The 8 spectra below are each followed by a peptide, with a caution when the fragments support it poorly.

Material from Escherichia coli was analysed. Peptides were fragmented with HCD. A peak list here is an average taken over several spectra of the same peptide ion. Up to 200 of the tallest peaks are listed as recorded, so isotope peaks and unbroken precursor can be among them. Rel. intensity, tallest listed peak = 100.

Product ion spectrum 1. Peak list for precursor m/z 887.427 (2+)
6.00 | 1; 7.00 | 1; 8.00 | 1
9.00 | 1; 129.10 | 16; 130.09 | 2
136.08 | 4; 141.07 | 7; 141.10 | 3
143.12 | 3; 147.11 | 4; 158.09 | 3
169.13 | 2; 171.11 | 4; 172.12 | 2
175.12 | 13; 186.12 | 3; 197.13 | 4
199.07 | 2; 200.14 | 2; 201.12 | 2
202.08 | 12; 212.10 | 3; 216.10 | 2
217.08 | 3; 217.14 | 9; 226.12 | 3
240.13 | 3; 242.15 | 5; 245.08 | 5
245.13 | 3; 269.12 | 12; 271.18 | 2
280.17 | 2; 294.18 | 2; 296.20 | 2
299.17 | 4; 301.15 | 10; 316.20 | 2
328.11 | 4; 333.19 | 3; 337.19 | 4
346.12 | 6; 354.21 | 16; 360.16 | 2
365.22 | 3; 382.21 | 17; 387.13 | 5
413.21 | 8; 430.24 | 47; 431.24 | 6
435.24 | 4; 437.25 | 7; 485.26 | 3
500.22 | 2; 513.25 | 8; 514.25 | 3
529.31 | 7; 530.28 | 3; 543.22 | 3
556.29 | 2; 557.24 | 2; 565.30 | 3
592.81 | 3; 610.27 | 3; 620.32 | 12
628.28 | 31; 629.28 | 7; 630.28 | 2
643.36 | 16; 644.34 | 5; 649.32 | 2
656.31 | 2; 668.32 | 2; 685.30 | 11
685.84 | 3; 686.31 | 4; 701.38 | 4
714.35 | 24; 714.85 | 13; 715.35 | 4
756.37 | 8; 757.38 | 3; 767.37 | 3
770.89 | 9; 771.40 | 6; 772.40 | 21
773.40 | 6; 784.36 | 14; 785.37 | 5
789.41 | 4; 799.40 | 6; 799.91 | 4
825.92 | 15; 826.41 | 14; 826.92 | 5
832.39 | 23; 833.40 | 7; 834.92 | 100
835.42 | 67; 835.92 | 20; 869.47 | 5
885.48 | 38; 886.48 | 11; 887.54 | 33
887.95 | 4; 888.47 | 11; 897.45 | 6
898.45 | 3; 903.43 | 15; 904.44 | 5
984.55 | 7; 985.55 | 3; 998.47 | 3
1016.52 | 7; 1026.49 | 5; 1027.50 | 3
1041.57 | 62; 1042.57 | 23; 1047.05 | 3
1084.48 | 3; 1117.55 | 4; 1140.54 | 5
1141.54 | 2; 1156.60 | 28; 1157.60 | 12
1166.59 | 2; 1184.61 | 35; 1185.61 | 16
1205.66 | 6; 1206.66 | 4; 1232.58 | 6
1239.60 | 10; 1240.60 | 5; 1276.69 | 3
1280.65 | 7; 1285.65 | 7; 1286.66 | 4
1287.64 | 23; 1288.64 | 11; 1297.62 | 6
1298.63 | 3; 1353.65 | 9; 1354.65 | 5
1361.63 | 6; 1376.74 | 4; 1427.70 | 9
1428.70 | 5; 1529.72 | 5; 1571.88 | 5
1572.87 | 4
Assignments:
mz,ion
175.12,y1 +R
435.24,y3 +PY
620.32,y5 +GQ
832.39,y7 +PD
903.43,y8 +A
1016.52,y9 +L
1184.61,y11 +PA
592.81,y11^2
1285.65,y12 +T
1529.72,y14 +N[Deamidated]E
245.13,b2 +ML
360.16,b3 +N[Deamidated]
158.09,y1-NH3
1166.59,y11-H2O
217.14,a2
136.08,imm(Y)
833.40,y7 13C
904.44,y8 13C
1185.61,y11 13C
1286.66,y12 13C
Ranking:
- MLN[Deamidated]ETPALAPDGQPYR: confident, 99%
Modifications: deamidation on N3 | Bonds covered: 10 of 15 | Order taken from the database: M1-L2, P6-A7, P10-D11, G12-Q13, P14-Y15

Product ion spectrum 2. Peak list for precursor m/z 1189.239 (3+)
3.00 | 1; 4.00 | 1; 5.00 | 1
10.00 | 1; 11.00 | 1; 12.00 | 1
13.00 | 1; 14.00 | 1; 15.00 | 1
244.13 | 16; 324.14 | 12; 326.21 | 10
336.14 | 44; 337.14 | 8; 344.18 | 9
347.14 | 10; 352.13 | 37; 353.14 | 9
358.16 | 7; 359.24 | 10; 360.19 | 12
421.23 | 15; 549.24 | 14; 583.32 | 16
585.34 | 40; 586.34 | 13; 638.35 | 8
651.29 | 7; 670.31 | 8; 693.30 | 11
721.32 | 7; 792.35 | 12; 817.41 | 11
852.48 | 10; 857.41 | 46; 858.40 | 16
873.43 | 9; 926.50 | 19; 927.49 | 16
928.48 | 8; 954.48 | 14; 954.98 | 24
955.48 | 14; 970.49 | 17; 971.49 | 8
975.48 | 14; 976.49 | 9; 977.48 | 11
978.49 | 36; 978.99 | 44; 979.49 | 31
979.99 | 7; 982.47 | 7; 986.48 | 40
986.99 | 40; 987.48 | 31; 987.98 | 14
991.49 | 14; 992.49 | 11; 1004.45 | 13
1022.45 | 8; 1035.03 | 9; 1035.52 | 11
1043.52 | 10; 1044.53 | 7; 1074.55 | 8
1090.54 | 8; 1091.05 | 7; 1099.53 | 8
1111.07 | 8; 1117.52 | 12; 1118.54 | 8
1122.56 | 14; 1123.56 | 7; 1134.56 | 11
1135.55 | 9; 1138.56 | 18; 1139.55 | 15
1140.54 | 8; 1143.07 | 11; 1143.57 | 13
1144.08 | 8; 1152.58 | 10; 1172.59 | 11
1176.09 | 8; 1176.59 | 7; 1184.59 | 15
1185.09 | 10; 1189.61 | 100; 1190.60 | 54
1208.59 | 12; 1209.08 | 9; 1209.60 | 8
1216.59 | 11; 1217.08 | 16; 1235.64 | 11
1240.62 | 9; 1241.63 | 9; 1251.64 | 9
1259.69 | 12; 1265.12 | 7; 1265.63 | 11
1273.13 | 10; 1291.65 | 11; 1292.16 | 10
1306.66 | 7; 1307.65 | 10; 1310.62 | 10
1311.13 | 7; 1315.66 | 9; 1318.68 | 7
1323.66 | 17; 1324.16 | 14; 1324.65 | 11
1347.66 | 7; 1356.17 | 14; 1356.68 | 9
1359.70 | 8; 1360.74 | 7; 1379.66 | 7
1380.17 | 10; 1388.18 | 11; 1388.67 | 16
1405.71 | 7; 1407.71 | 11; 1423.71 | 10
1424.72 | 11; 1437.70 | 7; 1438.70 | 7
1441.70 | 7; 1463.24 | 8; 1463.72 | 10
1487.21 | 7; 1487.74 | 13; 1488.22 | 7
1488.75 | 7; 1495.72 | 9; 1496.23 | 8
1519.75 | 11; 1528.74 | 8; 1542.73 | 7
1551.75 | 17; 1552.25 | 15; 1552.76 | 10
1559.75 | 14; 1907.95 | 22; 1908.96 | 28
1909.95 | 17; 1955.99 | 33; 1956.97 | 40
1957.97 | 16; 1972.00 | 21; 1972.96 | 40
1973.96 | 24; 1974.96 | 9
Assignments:
mz,ion
359.24,y3 +AIR
585.34,y5 +PE
991.49,y9
1138.56,y10 +F
1251.64,y11 +L
1423.71,y13 +TA
1551.75,y14 +Q
873.43,y16^2 +GH
1972.00,y18 +PE
986.48,y18^2
336.14,b3 +MGF
693.30,b6 +IED
792.35,b7 +V
1022.45,b9 +ET
1135.55,b10 +I
927.49,y9-CH4SO
1074.55,y10-CH4SO
1405.71,y13-H2O
1907.95,y18-CH4SO
954.48,y18-CH4SO^2
977.48,y18-H2O^2
1004.45,b9-H2O
1117.52,b10-H2O
344.18,ETI internal
347.14,M[Oxidation]AQ internal
358.16,IED internal
549.24,PEGHQ internal
337.14,b3 13C
586.34,y5 13C
928.48,y9-CH4SO 13C
954.98,y18-CH4SO^2 13C
955.48,y18-CH4SO^2 13C2
986.99,y18^2 13C
987.48,y18^2 13C2
987.98,y18^2 13C3
992.49,y9 13C
1118.54,b10-H2O 13C
1139.55,y10 13C
1424.72,y13 13C
1552.76,y14 13C
1908.96,y18-CH4SO 13C
1909.95,y18-CH4SO 13C2
Ranking:
- MGFIEDVETIM[Oxidation]AQIPEGHQTALFSATM[Oxidation]PEAIR: probable, 90%
Modifications: oxidation on M11 and oxidation on M27 | Bonds covered: 14 of 31 | Order taken from the database: M1-F3, I4-D6, E8-T9, M11-I14, P15-E16, G17-H18, T20-A21, S24-M27, P28-E29, A30-R32

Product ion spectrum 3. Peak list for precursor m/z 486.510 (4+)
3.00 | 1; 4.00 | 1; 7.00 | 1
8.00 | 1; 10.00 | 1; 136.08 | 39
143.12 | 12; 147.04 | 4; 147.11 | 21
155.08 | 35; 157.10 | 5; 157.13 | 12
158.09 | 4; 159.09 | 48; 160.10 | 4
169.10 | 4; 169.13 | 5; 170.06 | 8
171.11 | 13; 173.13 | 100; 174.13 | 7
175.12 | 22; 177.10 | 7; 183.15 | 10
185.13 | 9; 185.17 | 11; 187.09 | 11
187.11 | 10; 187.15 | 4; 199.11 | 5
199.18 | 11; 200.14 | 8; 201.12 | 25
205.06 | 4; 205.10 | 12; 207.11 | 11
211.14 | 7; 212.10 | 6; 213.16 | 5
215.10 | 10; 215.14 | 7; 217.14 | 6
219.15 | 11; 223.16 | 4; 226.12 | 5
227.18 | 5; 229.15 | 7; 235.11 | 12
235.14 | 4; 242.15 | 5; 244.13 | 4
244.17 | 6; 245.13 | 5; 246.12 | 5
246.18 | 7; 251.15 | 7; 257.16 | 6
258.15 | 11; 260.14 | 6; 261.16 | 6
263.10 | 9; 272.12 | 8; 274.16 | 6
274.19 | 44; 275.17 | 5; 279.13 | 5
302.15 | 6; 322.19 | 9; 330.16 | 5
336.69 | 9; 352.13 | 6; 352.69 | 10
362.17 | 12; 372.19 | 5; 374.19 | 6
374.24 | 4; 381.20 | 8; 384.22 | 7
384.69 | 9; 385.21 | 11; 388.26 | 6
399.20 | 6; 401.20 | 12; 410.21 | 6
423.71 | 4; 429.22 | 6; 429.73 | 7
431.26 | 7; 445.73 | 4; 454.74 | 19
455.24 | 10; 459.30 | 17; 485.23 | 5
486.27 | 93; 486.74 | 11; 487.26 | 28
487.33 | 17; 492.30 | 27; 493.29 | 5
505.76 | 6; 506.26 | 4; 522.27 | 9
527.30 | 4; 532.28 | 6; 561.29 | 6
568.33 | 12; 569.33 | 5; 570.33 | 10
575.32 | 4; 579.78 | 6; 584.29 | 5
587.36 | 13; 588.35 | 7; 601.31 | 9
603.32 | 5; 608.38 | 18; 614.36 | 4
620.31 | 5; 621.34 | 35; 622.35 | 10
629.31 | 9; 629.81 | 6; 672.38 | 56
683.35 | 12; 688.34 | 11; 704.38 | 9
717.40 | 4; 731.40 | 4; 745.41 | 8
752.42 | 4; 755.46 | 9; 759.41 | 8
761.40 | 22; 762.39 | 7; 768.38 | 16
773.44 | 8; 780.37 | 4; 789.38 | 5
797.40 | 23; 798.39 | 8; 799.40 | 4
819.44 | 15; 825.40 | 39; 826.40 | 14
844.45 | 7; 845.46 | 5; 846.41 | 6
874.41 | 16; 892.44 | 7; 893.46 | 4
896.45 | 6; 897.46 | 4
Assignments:
mz,ion
147.11,y1 +K
275.17,y2 +Q
388.26,y3 +L
459.30,y4 +A
587.36,y5 +Q
773.44,y6 +W
844.45,y7 +A
260.14,b2 +MK
374.19,b3 +N
601.31,b5 +IN
257.16,y2-H2O
258.15,y2-NH3
570.33,y5-NH3
584.29,b5-NH3
505.76,b9-H2O^2
159.09,imm(W)
160.10,imm(W) 13C
506.26,b9-H2O^2 13C
845.46,y7 13C
Ranking:
- MKNINPTQTAAWQALQK: probable, 90%
Modifications: none | Bonds covered: 10 of 16 | Order taken from the database: M1-K2, I4-N5, P6-A10

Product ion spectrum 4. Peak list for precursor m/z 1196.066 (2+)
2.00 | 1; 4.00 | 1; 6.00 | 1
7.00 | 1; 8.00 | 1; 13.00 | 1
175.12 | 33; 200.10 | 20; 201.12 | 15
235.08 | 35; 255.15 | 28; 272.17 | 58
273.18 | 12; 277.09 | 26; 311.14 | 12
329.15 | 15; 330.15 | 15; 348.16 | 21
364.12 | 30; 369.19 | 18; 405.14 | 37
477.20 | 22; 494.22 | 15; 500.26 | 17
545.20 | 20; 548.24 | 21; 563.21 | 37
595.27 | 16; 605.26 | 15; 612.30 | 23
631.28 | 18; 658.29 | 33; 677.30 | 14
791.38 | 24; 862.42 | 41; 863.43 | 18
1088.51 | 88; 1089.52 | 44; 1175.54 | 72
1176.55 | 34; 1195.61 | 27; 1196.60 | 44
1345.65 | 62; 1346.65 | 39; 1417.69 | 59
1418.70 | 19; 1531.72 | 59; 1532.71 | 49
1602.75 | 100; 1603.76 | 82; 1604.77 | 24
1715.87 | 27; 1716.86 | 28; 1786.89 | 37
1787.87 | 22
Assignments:
mz,ion
175.12,y1 +R
272.17,y2 +P
500.26,y4 +NN
791.38,y6 +YQ
862.42,y7 +A
1088.51,y9 +PE
1175.54,y10 +S
1345.65,y12 +GL
1531.72,y14 +DA
1602.75,y15 +A
1715.87,y16 +I
1786.89,y17 +A
201.12,b2 +LS
348.16,b3 +M[Oxidation]
477.20,b4 +E
605.26,b5 +Q
255.15,y2-NH3
369.19,y3-NH3
330.15,b3-H2O
612.30,b6-CH4SO
658.29,b6-H2O
200.10,QA internal
235.08,SM[Oxidation] internal
277.09,M[Oxidation]E internal
311.14,EQA-H2O internal
329.15,EQA internal
364.12,SM[Oxidation]E internal
405.14,M[Oxidation]EQ internal
273.18,y2 13C
863.43,y7 13C
1089.52,y9 13C
1176.55,y10 13C
1346.65,y12 13C
1532.71,y14 13C
1603.76,y15 13C
1604.77,y15 13C2
1716.86,y16 13C
1787.87,y17 13C
Ranking:
- LSM[Oxidation]EQAIADAGLSPEAYQNNPR: confident, 99%
Modifications: oxidation on M3 | Bonds covered: 15 of 21 | Order taken from the database: L1-S2, D9-A10, G11-L12, P14-E15, Y17-Q18

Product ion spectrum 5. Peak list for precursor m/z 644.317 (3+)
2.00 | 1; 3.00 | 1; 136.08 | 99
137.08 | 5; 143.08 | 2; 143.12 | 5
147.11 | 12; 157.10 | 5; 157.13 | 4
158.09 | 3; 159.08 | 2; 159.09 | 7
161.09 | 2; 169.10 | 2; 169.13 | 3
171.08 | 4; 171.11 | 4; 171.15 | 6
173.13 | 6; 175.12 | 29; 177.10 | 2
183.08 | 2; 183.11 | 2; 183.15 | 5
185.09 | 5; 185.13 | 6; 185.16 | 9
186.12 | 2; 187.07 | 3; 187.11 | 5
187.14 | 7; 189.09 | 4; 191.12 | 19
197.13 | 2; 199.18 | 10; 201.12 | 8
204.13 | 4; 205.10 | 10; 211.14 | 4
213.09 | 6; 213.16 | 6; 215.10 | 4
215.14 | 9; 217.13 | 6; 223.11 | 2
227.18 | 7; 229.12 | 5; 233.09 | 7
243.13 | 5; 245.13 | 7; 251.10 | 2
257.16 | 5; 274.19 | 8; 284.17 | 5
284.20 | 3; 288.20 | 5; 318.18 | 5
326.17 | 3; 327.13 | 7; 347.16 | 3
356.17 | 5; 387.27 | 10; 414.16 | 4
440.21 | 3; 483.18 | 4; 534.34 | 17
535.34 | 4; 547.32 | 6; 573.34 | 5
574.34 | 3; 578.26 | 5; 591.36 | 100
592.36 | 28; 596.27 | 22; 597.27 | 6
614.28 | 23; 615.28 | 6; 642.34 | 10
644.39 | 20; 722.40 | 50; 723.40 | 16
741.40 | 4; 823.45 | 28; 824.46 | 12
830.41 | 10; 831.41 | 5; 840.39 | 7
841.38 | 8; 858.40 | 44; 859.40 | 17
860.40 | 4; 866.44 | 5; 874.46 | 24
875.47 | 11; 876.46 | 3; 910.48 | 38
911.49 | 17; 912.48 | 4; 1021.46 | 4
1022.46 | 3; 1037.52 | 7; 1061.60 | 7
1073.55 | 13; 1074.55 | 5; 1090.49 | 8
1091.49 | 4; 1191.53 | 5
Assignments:
mz,ion
175.12,y1 +R
274.19,y2 +V
387.27,y3 +L
534.34,y4 +F
591.36,y5 +G
722.40,y6 +M
823.45,y7 +T
910.48,y8 +S
1073.55,y9 +Y
211.14,b2 +LP
326.17,b3 +N[Deamidated]
440.21,b4 +N
614.28,b6 +SS
858.40,b8 +PF
1021.46,b9 +Y
158.09,y1-NH3
257.16,y2-NH3
574.34,y5-NH3
596.27,b6-H2O
840.39,b8-H2O
841.38,b8-NH3
1090.49,b10-H2O
1191.53,b11-H2O
183.15,a2
830.41,a8
157.10,SP-CO internal
161.09,ST-CO internal
171.08,ST-H2O internal
177.10,GF-CO internal
185.09,SP internal
185.16,LV-CO internal
189.09,ST internal
205.10,GF internal
213.09,PN[Deamidated] internal
213.16,LV internal
217.13,PF-CO internal
223.11,YS-CO internal
233.09,TM internal
245.13,PF internal
251.10,YS internal
318.18,GFL internal
327.13,PN[Deamidated]N internal
414.16,PN[Deamidated]NS internal
483.18,YSTM internal
136.08,imm(Y)
137.08,imm(Y) 13C
535.34,y4 13C
592.36,y5 13C
597.27,b6-H2O 13C
615.28,b6 13C
723.40,y6 13C
824.46,y7 13C
831.41,a8 13C
859.40,b8 13C
860.40,b8 13C2
911.49,y8 13C
912.48,y8 13C2
1022.46,b9 13C
1074.55,y9 13C
1091.49,b10-H2O 13C
Ranking:
- LPN[Deamidated]NSSPFYSTMGFLVR: likely, 75%
- LPNN[Deamidated]SSPFYSTMGFLVR: unlikely, 25%

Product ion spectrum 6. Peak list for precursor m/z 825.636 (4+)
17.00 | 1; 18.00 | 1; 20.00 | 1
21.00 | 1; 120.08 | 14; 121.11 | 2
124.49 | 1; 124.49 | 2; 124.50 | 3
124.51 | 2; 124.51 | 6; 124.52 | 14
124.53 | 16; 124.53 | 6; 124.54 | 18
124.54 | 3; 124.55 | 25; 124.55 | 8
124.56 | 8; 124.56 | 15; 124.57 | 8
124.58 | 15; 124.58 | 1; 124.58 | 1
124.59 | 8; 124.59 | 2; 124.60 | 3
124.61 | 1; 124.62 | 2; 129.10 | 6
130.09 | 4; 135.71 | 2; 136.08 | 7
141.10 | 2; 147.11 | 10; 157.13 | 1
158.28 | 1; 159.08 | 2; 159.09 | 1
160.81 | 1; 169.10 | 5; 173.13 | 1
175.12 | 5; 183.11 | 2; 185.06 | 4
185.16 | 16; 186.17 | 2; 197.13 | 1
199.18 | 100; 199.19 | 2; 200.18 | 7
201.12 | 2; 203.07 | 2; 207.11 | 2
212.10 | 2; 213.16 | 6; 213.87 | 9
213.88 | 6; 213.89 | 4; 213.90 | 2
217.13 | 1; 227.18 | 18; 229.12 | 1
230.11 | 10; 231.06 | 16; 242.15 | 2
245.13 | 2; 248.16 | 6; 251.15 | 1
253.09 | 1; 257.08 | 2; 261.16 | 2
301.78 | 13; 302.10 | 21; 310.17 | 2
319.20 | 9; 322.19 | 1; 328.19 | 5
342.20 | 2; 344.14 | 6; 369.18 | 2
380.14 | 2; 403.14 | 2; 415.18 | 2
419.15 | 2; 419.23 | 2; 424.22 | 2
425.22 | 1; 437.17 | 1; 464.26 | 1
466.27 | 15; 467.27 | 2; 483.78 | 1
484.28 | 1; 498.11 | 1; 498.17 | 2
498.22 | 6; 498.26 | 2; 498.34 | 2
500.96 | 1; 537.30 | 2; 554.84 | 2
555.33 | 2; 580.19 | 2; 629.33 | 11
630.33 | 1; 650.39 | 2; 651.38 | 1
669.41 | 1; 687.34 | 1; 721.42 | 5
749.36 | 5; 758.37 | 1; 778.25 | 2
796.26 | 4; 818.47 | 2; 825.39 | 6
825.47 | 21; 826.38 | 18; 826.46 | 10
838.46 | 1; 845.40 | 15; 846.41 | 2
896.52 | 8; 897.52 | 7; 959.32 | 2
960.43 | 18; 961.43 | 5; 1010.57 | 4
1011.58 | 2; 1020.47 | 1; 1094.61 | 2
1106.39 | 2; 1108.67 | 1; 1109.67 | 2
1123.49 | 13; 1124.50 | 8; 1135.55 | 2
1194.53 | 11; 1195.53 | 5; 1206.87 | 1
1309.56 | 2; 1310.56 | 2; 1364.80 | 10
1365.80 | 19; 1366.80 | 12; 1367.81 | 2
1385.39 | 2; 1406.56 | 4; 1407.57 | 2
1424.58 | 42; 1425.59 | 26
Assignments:
mz,ion
147.11,y1 +K
248.16,y2 +T
124.59,y2^2
319.20,y3 +A
466.27,y4 +F
629.33,y5 +Y
758.37,y6 +E
845.40,y7 +S
960.43,y8 +D
1123.49,y9 +Y
1194.53,y10 +A
1309.56,y11 +D
1424.58,y12 +N[Deamidated]
129.10,y1-H2O
130.09,y1-NH3
212.10,b3-CH4SO
302.10,N[Deamidated]DA internal
342.20,LIN[Deamidated] internal
344.14,IN[Deamidated]D internal
380.14,SEY internal
415.18,IN[Deamidated]DA internal
437.17,AYDS internal
120.08,imm(F)
136.08,imm(Y)
159.09,imm(W)
467.27,y4 13C
630.33,y5 13C
846.41,y7 13C
961.43,y8 13C
1124.50,y9 13C
1195.53,y10 13C
1310.56,y11 13C
1425.59,y12 13C
Ranking:
- M[Oxidation]AGASIQWLRDEM[Oxidation]KLIN[Deamidated]DAYDSEYFATK: probable, 85%
- something unlisted: unlikely, 15%
Modifications: oxidation on M1, oxidation on M13 and deamidation on N17 | Bonds covered: 12 of 27 | Order taken from the database: M1-I16

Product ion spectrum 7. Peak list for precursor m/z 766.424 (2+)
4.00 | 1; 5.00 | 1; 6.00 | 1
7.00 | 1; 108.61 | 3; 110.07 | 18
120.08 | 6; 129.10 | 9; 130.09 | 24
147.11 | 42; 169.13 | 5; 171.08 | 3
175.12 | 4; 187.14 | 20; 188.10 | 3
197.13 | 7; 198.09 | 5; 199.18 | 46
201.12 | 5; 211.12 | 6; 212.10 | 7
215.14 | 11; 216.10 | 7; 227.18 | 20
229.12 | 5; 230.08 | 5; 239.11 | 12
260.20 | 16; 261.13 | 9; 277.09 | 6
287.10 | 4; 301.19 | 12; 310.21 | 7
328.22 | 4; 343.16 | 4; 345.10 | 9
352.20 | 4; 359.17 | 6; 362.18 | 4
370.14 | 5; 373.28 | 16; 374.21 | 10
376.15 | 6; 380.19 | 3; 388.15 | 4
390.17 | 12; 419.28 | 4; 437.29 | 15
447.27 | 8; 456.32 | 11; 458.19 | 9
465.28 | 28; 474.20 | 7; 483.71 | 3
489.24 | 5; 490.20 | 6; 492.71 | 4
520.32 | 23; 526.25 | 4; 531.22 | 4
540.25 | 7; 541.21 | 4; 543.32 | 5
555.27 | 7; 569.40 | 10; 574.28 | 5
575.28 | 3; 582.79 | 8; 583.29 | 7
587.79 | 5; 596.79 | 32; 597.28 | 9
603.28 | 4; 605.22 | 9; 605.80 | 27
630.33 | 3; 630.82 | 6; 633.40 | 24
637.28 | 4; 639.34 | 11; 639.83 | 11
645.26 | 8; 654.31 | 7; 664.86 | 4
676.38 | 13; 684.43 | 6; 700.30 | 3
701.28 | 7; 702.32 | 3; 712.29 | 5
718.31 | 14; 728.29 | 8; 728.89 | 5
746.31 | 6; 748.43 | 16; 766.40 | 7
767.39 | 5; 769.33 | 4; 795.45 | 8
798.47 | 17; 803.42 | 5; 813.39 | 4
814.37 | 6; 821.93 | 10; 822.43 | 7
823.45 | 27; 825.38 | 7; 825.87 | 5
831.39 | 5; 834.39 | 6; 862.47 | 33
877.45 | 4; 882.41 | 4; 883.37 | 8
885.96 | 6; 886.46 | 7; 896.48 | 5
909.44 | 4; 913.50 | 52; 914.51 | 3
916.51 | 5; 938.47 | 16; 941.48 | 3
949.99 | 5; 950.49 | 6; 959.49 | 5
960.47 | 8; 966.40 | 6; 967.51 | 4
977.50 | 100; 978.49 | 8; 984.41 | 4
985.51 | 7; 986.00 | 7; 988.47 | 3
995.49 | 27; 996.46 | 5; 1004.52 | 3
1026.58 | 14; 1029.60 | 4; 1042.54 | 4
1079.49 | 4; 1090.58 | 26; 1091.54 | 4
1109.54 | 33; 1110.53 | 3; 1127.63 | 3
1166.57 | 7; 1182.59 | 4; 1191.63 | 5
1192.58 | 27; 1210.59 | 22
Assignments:
mz,ion
147.11,y1 +K
301.19,y3 +PG
803.42,y8
916.51,y9 +L
1029.60,y10 +L
277.09,b2 +M[Oxidation]E
390.17,b3 +L
129.10,y1-H2O
130.09,y1-NH3
Ranking:
- M[Oxidation]ELLLLSNSTLPGK: probable, 90%
Modifications: oxidation on M1 | Bonds covered: 7 of 13 | Order taken from the database: M1-E2, S7-L11, P12-G13

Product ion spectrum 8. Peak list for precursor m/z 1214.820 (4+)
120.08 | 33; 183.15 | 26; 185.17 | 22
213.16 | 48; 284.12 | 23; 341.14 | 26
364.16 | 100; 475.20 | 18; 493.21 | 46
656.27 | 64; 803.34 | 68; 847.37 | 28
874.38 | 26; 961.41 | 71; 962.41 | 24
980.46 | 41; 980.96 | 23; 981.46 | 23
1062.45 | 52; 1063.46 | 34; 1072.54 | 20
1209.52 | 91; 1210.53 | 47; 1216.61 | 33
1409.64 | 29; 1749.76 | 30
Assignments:
mz,ion
364.16,y3 +GC[Carbamidomethyl]K
493.21,y4 +E
656.27,y5 +Y
803.34,y6 +F
874.38,y7 +A
961.41,y8 +S
1062.45,y9 +T
1209.52,y10 +F
1409.64,y12 +SL
1749.76,y16
980.46,y18^2 +PI
213.16,b2 +LV
475.20,y4-H2O
185.17,a2
284.12,PGE internal
341.14,GPGE internal
120.08,imm(F)
962.41,y8 13C
980.96,y18^2 13C
981.46,y18^2 13C2
1063.46,y9 13C
1210.53,y10 13C
Ranking:
- LVIDDGVNFVNQTSQTFDVIISDC[Carbamidomethyl]TDPIGPGESLFTSAFYEGC[Carbamidomethyl]K: probable, 90%
Modifications: carbamidomethylation on C24 and carbamidomethylation on C43 | Bonds covered: 12 of 43 | Order taken from the database: L1-V2, I3-D26, P27-I28, G29-E32, S33-L34, G42-K44